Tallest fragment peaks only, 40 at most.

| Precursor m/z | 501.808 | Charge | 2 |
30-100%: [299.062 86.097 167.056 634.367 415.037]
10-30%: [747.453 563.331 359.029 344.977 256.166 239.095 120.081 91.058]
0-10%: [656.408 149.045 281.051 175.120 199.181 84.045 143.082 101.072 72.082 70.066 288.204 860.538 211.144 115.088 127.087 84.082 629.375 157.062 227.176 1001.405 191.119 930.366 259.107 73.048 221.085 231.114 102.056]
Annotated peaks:
86.097,imm. L/I
115.088,a2
120.081,imm. F
143.082,b2
175.120,y1
256.166,b3
288.204,y2
563.331,y5
634.367,y6
747.453,y7
860.538,y8
Candidate peptides:
#1 AALLAGAFIR - 99%
Mods: none | Calculated monoisotopic mass: 1001.6022 Da | Backbone bonds with an ion: 6 of 9 | Species: Pseudomonas aeruginosa | Observed mass: 1001.601 Da | Order not shown by the fragments: G6-F8

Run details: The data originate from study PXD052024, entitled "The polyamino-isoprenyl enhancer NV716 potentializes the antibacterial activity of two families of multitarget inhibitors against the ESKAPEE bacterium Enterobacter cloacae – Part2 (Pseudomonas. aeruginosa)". Source organism: Pseudomonas aeruginosa BWHPSA046. Target proteins of the cyclophostin/cyclipostin analog inhibitor probe CyC32yne were captured from a total lysate of Pseudomonas aeruginosa PAO1 by click-chemistry activity-based protein profiling. Probe-treated lysate was compared with a DMSO control lysate by label-free proteomics. Digestion: trypsin. The spectra were recorded on Q Exactive Plus. Where isotope peaks gave a fragment's charge, it was converted to its singly charged m/z.